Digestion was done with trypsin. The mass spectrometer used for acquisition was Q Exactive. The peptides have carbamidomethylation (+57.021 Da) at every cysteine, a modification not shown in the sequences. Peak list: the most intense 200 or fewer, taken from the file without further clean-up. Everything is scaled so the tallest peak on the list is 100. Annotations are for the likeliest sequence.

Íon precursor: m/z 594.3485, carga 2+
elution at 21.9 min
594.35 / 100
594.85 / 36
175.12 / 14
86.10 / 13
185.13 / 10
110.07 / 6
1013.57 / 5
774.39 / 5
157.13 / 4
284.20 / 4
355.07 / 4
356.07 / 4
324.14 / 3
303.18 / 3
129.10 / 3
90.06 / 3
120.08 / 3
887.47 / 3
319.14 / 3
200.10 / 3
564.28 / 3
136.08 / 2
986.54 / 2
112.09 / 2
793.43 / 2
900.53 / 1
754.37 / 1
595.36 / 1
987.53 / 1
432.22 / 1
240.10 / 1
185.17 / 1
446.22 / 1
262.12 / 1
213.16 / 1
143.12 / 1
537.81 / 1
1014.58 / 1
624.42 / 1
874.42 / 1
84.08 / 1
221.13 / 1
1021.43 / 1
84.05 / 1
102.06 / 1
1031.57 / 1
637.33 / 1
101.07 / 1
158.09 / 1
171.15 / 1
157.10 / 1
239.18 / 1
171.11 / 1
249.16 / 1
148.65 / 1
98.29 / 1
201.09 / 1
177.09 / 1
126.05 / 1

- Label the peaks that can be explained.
  imm(E-18): 84.05
imm(L/I): 86.10
imm(E): 102.06
imm(R-17): 112.09
imm(Y): 136.08
int AV-28: 143.12
a2: 157.13
y1-17: 158.09
int AV: 171.11
y1: 175.12
b2: 185.13
int VI-28: 185.17
int VI: 213.16
b3: 284.20
y9^2+: 537.81
y4: 564.28
p^2+: 594.35
p^2+ isotope: 594.85
b6: 624.42
y6-17: 774.39
y7-17: 887.47
y8-17: 986.54
b9: 1013.57
b9 isotope: 1014.58

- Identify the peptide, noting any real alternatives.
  {"LAVIARPYER": "98%"}